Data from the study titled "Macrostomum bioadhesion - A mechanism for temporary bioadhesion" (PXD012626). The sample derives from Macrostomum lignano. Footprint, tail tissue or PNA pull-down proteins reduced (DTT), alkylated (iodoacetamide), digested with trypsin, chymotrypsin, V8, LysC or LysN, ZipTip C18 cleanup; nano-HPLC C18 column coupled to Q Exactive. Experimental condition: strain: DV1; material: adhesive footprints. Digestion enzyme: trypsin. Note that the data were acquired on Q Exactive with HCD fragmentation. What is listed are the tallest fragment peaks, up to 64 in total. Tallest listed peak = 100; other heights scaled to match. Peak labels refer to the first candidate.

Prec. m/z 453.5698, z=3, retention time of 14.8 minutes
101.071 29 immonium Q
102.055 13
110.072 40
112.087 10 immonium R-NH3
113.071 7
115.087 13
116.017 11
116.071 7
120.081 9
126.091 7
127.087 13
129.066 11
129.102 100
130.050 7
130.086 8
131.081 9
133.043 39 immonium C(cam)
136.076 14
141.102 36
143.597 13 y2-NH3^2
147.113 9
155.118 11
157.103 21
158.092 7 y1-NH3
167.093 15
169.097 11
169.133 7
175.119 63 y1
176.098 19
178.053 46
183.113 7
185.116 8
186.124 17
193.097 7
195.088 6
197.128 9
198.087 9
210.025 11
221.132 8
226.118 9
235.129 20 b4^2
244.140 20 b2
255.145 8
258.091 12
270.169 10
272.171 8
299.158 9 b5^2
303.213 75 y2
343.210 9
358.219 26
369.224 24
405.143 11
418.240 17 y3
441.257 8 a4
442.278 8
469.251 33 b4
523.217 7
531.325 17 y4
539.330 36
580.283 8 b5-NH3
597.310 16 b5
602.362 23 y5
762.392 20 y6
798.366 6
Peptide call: RSPQQC(cam)AIDKR (firm)
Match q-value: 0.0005
Neutral mass: 1357.688 Da
Order taken from the database: R1-S2, P3-Q4